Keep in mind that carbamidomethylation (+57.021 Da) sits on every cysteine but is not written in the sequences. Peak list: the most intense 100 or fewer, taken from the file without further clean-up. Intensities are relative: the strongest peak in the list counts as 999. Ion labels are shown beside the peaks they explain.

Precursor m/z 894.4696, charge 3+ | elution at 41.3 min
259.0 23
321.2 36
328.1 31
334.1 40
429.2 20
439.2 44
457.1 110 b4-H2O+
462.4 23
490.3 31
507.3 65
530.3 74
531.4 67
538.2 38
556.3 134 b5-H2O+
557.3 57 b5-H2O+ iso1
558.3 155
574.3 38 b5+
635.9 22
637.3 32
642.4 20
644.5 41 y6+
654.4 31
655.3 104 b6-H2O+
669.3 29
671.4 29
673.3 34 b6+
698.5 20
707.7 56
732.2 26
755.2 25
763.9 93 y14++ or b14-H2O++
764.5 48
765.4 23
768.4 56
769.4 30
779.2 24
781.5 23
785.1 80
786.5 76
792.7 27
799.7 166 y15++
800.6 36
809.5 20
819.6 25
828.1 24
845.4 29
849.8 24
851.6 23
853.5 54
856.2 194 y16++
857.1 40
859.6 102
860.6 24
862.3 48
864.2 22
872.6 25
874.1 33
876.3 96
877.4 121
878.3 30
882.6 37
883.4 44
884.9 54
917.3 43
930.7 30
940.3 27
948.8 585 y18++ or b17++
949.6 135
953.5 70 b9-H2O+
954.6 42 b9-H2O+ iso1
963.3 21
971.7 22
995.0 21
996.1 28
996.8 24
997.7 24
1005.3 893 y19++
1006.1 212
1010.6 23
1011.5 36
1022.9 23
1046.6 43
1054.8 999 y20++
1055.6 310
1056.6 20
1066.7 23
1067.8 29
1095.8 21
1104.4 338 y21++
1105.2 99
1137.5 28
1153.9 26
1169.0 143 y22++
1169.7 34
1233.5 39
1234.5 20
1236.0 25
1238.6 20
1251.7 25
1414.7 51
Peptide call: ESEEVVLNALALM(+15.99)ELTHAALPGMVK
ID confidence: 0.50
Could also be: ESEEVVLNALALMELTHAALPGM(+15.99)VK, probability 0.45
The peaks do not settle the modification site.
Neutral mass: 2680.387 Da

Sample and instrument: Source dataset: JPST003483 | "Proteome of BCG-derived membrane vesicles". The sample comes from Mycobacterium tuberculosis variant bovis BCG. The proteomes of membrane vesicles (extracellular vesicles) from Mycobacterium bovis BCG were compared between two culture conditions: static culture in Sauton's medium, used for vaccine production, and planktonic culture in Mueller-Hinton II broth. Two samples came from each condition. Vesicle proteins (10 µg) separated by 12% SDS-PAGE, Coomassie stained, 4 gel pieces per lane excised, reduced, alkylated, trypsin in-gel digested; nanoLC-MS/MS on Orbitrap Velos Pro with Advance UHPLC. The sample: strain: BCG; material: membrane vesicles; extract: SDS-PAGE in-gel tryptic digest. Digestion enzyme: trypsin. Instrument: LTQ Orbitrap Velos Pro. MS2 resolution: low (0.5 m/z tolerance).